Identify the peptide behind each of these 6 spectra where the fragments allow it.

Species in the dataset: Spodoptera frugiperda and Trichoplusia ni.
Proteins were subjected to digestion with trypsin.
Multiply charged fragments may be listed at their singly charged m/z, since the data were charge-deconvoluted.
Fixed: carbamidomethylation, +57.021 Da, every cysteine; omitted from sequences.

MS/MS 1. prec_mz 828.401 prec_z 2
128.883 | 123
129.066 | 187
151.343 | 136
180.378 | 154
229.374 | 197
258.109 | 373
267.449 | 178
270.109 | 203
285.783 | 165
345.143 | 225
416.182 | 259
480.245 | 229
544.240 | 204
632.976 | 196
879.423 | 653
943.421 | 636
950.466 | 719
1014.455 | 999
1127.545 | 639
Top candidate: ASEQLLAN(deam)GVQSYM(ox)K
Confidence: 0.80
Fragment ions: 544.240 [y4], 943.421 [y8], 1014.455 [y9], 1127.545 [y10], 416.182 [b4], 480.245 [y4-CH4SO], 879.423 [y8-CH4SO], 950.466 [y9-CH4SO], 270.109 [b3-H2O], 258.109 [int(EQ)], 345.143 [int(SEQ)]

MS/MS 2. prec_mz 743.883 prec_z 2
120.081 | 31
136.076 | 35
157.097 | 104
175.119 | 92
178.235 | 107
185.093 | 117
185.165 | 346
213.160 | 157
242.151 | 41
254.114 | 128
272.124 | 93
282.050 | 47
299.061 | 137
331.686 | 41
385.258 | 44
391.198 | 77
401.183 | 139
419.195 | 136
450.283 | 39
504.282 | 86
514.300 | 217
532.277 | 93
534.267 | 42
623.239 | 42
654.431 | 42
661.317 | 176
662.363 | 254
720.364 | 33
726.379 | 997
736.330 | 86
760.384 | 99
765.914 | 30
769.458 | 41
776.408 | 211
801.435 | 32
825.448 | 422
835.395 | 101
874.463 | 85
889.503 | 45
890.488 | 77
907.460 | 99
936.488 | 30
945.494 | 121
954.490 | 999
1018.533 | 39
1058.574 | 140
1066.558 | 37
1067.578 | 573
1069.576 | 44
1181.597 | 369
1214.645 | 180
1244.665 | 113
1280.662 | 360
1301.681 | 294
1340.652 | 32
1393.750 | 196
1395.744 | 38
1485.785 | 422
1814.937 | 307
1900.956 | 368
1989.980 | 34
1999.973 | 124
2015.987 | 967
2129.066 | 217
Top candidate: SPSFIEVPDEPIR at M+1
Confidence: 0.99
Mods: none
Cleavages seen: 9 of 12
From protein: DE-cadherin isoform X1 (LOC113499480, A0A7E5W569)
Protein's organism: Trichoplusia ni
Fragment ions: 175.119 [y1], 385.258 [y3], 514.300 [y4], 726.379 [y6], 825.448 [y7], 954.490 [y8], 1067.578 [y9], 1214.645 [y10], 1301.681 [y11], 185.093 [b2], 272.124 [b3], 419.195 [b4], 532.277 [b5], 661.317 [b6], 760.384 [b7], 936.488 [y8-H2O], 254.114 [b3-H2O], 401.183 [b4-H2O], 157.097 [a2], 391.198 [a4], 504.282 [a5], 120.081 [F immonium]

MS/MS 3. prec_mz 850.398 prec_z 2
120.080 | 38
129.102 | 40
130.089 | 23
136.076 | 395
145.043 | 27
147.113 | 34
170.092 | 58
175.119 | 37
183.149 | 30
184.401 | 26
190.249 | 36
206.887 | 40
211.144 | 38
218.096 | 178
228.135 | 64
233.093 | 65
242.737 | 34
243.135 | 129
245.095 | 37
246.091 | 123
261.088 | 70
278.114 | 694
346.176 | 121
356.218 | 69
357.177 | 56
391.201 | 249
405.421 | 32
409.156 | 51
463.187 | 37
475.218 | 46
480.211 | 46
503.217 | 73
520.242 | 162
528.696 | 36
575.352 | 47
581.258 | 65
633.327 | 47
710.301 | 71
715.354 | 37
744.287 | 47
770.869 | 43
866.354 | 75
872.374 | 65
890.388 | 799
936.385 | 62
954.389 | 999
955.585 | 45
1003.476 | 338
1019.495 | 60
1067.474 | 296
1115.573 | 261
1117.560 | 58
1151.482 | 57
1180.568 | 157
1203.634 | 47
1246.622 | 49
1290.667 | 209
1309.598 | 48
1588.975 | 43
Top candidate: YNLEILPM(ox)ETW(diox)DK
Confidence: 0.85
Other contenders: YNLEILP(ox)METW(diox)DK, probability 0.05
The doubt is over which residue is modified.
Mods: oxidation on M8 and dioxidation on W11
Cleavages seen: 9 of 12
Fragment ions (top candidate): 147.113 [y1], 480.211 [y3], 581.258 [y4], 710.301 [y5], 954.389 [y7], 1067.474 [y8], 1180.568 [y9], 1309.598 [y10], 278.114 [b2], 391.201 [b3], 520.242 [b4], 633.327 [b5], 129.102 [y1-H2O], 130.089 [y1-NH3], 463.187 [y3-NH3], 890.388 [y7-CH4SO], 936.385 [y7-H2O], 1003.476 [y8-CH4SO], 261.088 [b2-NH3], 503.217 [b4-NH3], 183.149 [int(LP-CO)], 211.144 [int(LP)], 228.135 [int(NL)], 243.135 [int(LE)], 245.095 [int(PM(ox))], 356.218 [int(LEI)], 357.177 [int(NLE)], 136.076 [Y immonium]

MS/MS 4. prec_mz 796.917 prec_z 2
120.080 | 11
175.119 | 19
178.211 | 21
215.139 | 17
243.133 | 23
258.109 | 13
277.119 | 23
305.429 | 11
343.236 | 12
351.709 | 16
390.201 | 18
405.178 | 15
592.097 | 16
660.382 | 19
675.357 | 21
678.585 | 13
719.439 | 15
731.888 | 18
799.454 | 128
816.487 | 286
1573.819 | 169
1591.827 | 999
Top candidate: ELFEQEPPPPPRR at M+1
Confidence: 0.99
Mods: none
Cleavages seen: 6 of 12
Fragment ions: 175.119 [y1], 719.439 [y6], 816.487 [y7], 675.357 [y11^2+], 731.888 [y12^2+], 243.133 [b2], 390.201 [b3], 351.709 [y6-NH3^2+], 799.454 [y7-NH3], 215.139 [a2], 1591.827 [p], 405.178 [int(FEQ)], 120.080 [F immonium]

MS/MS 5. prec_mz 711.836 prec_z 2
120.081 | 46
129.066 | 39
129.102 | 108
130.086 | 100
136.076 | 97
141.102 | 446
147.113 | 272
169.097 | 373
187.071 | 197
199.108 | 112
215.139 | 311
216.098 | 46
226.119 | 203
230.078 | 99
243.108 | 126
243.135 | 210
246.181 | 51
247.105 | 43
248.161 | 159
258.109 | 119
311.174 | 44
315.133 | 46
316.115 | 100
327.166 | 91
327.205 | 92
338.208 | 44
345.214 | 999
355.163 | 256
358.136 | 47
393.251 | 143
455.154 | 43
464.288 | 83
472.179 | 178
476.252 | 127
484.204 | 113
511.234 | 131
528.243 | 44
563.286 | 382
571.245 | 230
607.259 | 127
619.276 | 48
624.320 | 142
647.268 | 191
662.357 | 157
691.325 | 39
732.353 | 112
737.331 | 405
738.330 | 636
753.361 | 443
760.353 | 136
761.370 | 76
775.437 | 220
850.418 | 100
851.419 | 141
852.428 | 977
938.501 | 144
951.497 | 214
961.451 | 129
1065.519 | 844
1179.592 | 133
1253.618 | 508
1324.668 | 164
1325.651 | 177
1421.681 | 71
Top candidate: (carb)-GEQNVVECAFVK
Confidence: 0.60
Fragment ions: 147.113 [y1], 246.181 [y2], 393.251 [y3], 464.288 [y4], 624.320 [y5], 753.361 [y6], 852.428 [y7], 951.497 [y8], 476.252 [y8^2+], 230.078 [b2], 358.136 [b3], 472.179 [b4], 571.245 [b5], 129.102 [y1-H2O], 130.086 [y1-NH3], 455.154 [b4-NH3], 120.081 [F immonium]

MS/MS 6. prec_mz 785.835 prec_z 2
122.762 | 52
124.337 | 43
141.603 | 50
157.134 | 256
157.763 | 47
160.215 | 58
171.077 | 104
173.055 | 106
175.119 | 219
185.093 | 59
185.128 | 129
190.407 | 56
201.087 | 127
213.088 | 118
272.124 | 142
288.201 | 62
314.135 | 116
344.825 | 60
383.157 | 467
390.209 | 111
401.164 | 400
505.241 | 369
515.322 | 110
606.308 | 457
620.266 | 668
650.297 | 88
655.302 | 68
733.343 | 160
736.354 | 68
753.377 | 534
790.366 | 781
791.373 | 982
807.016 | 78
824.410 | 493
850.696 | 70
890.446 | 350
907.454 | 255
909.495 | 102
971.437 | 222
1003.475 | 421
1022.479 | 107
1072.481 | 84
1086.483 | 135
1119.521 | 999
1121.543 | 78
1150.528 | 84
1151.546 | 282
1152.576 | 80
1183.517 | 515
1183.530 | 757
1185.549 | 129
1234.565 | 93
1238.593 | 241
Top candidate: DGVDPDM(ox)AFCASLR at M+1
Confidence: 0.99
Mods: oxidation on M7
Cleavages seen: 10 of 13
From protein: procollagen-lysine 5-dioxygenase (LOC113495745, A0A7E5VQ53)
Protein's organism: Trichoplusia ni
Fragment ions: 175.119 [y1], 288.201 [y2], 606.308 [y5], 753.377 [y6], 824.410 [y7], 971.437 [y8], 1086.483 [y9], 1183.517 [y10], 173.055 [b2], 272.124 [b3], 736.354 [y6-NH3], 1022.479 [y9-CH4SO], 1119.521 [y10-CH4SO]